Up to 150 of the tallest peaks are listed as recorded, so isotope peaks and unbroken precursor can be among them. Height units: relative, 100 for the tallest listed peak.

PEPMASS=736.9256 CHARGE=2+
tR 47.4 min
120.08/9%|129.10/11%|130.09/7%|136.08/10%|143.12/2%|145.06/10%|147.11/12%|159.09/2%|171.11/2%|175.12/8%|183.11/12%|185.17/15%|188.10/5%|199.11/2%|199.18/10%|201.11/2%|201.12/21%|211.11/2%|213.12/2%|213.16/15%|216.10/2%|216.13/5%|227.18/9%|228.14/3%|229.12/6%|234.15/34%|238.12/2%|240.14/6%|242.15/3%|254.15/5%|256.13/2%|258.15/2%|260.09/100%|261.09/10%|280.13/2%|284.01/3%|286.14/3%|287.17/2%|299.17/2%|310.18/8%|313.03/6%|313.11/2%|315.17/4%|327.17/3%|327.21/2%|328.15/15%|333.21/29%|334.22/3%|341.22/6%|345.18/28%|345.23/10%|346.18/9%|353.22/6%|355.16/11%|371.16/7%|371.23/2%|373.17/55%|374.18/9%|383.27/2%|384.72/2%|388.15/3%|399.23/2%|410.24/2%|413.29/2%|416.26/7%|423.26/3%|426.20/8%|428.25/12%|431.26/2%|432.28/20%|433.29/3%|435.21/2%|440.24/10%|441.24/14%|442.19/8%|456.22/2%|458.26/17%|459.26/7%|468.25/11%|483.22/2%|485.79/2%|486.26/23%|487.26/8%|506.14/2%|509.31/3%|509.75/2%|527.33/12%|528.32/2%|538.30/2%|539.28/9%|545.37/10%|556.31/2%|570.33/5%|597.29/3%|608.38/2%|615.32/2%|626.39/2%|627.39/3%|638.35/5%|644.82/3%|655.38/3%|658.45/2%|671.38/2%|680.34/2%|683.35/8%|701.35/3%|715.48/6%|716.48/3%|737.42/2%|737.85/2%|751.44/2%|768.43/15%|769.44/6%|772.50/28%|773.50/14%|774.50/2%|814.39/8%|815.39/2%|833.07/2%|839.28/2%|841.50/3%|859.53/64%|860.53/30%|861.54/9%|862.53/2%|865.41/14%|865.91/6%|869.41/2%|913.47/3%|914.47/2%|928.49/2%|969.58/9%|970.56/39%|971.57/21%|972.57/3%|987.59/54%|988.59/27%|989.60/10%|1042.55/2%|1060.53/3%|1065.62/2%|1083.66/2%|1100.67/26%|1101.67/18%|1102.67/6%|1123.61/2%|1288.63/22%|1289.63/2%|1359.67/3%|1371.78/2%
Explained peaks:
147.11  y1
234.15  y2
333.21  y3
432.28  y4
545.37  y5
658.45  y6
715.48  y7
772.50  y8
859.53  y9
987.59  y10
1100.67  y11
145.06  b2
260.09  b3
373.17  b4
486.26  b5
701.35  b7
928.49  b10
129.10  y1-H2O
130.09  y1-NH3
216.13  y2-H2O
969.58  y10-H2O
970.56  y10-NH3
355.16  b4-H2O
468.25  b5-H2O
597.29  b6-NH3
683.35  b7-H2O
1123.61  b12-NH3
345.18  a4
458.26  a5
143.12  int(GL-CO)
171.11  int(GL)
185.17  int(LV-CO)
188.10  int(QS-CO)
199.18  int(LL-CO)
201.12  int(DL-CO)
213.16  int(LV)
216.10  int(QS)
227.18  int(LL)
228.14  int(GGL)
229.12  int(DL)
242.15  int(LQ)
286.14  int(GDL)
315.17  int(SGGL)
341.22  int(GGLL)
383.27  int(GLLV)
399.23  int(GDLL)
261.09  b3 13C
334.22  y3 13C
346.18  a4 13C
374.18  b4 13C
433.29  y4 13C
459.26  a5 13C
487.26  b5 13C
716.48  y7 13C
773.50  y8 13C
774.50  y8 13C2
860.53  y9 13C
861.54  y9 13C2
971.57  y10-NH3 13C
972.57  y10-NH3 13C2
988.59  y10 13C
989.60  y10 13C2
1101.67  y11 13C
1102.67  y11 13C2
Top candidate: SGDLLQSGGLLVVSK (high, 99%)
Formula: C64H113N17O22
Calculated monoisotopic mass: 1471.8246 Da
Precursor mass error: +8.2 ppm
Explained intensity: 71%
Bond coverage: 13 of 14

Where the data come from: Derived from Homo sapiens. Tandem mass spectra were obtained by HCD.